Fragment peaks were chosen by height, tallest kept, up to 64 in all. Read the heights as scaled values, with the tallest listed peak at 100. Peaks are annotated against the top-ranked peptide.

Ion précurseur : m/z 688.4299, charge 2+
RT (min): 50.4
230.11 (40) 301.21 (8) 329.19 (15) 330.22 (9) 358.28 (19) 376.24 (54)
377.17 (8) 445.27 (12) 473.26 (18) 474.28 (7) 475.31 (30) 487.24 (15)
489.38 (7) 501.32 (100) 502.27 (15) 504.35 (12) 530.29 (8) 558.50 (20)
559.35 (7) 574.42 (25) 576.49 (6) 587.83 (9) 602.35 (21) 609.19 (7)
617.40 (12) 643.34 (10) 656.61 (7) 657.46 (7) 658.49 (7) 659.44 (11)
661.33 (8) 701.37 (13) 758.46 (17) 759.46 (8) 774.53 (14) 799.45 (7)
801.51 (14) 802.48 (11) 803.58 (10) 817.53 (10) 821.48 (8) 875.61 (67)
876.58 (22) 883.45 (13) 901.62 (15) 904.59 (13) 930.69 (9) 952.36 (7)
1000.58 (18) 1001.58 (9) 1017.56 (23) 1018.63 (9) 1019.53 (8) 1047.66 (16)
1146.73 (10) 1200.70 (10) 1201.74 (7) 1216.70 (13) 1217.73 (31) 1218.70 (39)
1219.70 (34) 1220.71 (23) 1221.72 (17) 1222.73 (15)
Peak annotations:
a1 301.21
b1 329.19
a2 or y1-18 358.28
y1 376.24
y1 iso1 377.17
a3 473.26
y2 475.31
b3 501.32
b3 iso1 502.27
y3 574.42
b4 602.35
b5 701.37
y5 774.53
y6 875.61
y6 iso1 876.58
b7-18 883.45
b7 901.62
b8 1000.58
b8 iso1 1001.58
y8 1047.66
Peptide: (+229.16)-VGDTVTVVK(+229.16)
Estimated probability: 99%
Molecular formula: C56[13C]8H112N12[15N]2O18
Theoretical neutral mass: 1374.8488 Da
Mass error: -2.6 ppm
Intensity explained: 47%
Bonds covered: 7 of 8
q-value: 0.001
From protein: Translation factor GUF1 homolog, mitochondrial (PCAL00307_LOCUS21112, A0A7S4A6T8)
Protein positions: 313-321
Protein's organism: Pelagomonas calceolata
Order not shown by the fragments: G2-D3

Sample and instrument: Origin (species): Pelagomonas calceolata. Conditions of this sample: strain: CCMP1756; material: cells; medium: Aquil synthetic seawater; mixed conditions: iron replete, deplete and resupply at high and low light, day and night, plus pooled reference; fraction: 10. The protease used was trypsin. These are CID spectra acquired on LTQ Orbitrap Velos. Fragment m/z values are accurate only to about 0.5.